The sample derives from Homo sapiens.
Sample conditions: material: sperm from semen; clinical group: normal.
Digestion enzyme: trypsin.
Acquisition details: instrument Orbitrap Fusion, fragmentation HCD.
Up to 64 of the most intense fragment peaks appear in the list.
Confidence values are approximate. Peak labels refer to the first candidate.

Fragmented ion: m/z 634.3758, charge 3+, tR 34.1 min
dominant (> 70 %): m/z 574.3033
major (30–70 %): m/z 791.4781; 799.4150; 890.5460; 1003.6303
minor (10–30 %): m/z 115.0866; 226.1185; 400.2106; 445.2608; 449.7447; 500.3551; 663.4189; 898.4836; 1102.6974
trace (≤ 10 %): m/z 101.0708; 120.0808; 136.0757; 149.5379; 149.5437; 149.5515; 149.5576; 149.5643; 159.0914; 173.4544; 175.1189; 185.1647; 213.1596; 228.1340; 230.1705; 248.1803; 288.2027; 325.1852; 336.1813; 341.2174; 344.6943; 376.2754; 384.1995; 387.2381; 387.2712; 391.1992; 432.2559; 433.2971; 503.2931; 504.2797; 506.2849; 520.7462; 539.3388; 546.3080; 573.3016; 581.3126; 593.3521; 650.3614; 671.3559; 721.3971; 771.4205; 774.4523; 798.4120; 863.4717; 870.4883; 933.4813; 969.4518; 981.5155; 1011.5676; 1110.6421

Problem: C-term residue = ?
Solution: R, that is, arginine.

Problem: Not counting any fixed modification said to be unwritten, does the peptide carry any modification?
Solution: Yes. The peptide carries the following: a TMT 6/10/11-plex tag on the N-terminus.

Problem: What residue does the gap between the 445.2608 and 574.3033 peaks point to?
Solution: The interval measures 129.0425 and matches glutamate (E), residue mass 129.0426.

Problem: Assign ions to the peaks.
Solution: 574.3033 = b4, 799.4150 = b6, 890.5460 = y7, 791.4781 = y6, 1003.6303 = y8, 898.4836 = b7, 663.4189 = y5, 226.1185 = internal PQ, 1102.6974 = y9, 445.2608 = b3, 500.3551 = y4, 288.2027 = y2, 175.1189 = y1, 387.2712 = y3, 1011.5676 = b8, 771.4205 = a6, 774.4523 = y6-NH3, 546.3080 = a4, 671.3559 = b5, 185.1647 = internal VL-CO, 870.4883 = a7, 230.1705 = tag ion, 136.0757 = immonium Y, 213.1596 = internal VL, 228.1340 = internal QV, 325.1852 = internal PQV, 1110.6421 = b9, 504.2797 = internal LVQY, 391.1992 = internal VQY, 341.2174 = internal QVL, 101.0708 = immonium Q

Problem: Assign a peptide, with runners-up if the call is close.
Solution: (+229.16)-SGAEPQVLVQYLVLR
Est. probability: 99%
Next best: n/a

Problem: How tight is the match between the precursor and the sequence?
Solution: theoretical_mz=634.3734; error=+3.7 ppm.

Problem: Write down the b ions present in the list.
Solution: b3, b4, b5, b6, b7, b8 and b9.

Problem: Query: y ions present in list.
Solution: y1, y2, y3, y4, y5, y6, y7, y8 and y9.